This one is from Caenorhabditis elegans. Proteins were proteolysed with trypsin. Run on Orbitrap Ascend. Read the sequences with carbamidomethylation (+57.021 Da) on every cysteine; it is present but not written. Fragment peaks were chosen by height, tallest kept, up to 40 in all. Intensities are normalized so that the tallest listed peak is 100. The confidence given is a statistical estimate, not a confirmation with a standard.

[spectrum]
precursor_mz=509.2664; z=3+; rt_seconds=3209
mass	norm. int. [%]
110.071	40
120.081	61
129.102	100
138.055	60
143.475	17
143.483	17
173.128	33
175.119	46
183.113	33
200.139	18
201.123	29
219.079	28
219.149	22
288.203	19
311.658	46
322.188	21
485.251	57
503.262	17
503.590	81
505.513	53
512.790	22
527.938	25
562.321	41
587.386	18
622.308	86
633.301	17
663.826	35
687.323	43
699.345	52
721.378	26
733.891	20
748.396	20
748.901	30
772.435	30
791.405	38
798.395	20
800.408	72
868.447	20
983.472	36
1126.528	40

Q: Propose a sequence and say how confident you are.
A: KATVE(me)DFVHYFR
Probability: 0.90

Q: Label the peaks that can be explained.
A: H immonium at 110.071 | F immonium at 120.081 | int(TV-CO) at 173.128 | y_1 at 175.119 | b_2-NH3 at 183.113 | b_2 at 200.139 | int(TV) at 201.123 | y_4²⁺ at 311.658 | y_2 at 322.188 | y_3 at 485.251 | prec-H2O³⁺ at 503.262 | prec-NH3³⁺ at 503.590 | y_4 at 622.308 | y_10²⁺ at 663.826 | y_11²⁺ at 699.345 | y_5 at 721.378 | y_6 at 868.447 | y_7 at 983.472 | y_8 at 1126.528

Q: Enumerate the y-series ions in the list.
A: y1, y2, y3, y4, y5, y6, y7, y8, y10 and y11.